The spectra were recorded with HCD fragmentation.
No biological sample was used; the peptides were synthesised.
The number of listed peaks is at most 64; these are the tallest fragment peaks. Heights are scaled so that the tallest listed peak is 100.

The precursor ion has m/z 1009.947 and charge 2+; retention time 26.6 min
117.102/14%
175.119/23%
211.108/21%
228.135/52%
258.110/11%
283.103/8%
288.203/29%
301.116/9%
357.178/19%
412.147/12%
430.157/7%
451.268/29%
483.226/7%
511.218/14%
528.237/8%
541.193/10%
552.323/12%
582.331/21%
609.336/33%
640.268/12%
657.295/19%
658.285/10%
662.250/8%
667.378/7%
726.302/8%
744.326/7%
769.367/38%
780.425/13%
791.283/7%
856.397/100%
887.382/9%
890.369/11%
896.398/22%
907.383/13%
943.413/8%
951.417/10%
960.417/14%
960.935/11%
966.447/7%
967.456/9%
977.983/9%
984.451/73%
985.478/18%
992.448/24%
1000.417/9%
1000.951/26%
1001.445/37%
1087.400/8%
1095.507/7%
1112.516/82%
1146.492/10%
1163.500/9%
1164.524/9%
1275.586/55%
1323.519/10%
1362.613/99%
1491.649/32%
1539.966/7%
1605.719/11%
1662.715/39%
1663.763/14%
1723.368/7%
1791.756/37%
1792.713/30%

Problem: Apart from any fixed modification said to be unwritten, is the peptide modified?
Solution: Yes. On the peptide: carbamidomethylation on C12.

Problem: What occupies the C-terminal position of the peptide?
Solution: Arginine, symbol R.

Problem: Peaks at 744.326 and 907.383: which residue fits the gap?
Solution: Spacing 163.057 -> tyrosine (Y), residue mass 163.063.

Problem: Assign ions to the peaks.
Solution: {"y1+": 175.119, "y2+": 288.203, "y3+": 451.268, "y4+": 552.323, "y5+": 609.336, "y6+": 769.367, "y7+": 856.397, "y8+": 984.451, "y9+": 1112.516, "y10+": 1275.586, "y11+": 1362.613, "y12+": 1491.649, "y13+": 1605.719, "y14+": 1662.715, "y15+": 1791.756, "y15++": 896.398, "y16++": 960.417, "b2+": 228.135, "b3+": 357.178, "b5+": 528.237, "b6+": 657.295, "b7+": 744.326, "b8+": 907.383, "b10+": 1163.500, "y8-H2O+": 966.447, "y9-NH3+": 1095.507, "y15-H2O++": 887.382, "y16-H2O++": 951.417, "b2-NH3+": 211.108, "b5-NH3+": 511.218, "b6-NH3+": 640.268, "b7-H2O+": 726.302, "b8-NH3+": 890.369, "b10-NH3+": 1146.492, "p-H2O++": 1000.951, "p-NH3++": 1001.445, "internal QE": 258.110, "internal EGN-H2O": 283.103, "internal EGN": 301.116, "internal EGNE": 430.157}

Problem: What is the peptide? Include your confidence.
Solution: VQEGNESYQQSC(+57.02)GTYLR
P(correct): 0.99
Could also be: none in contention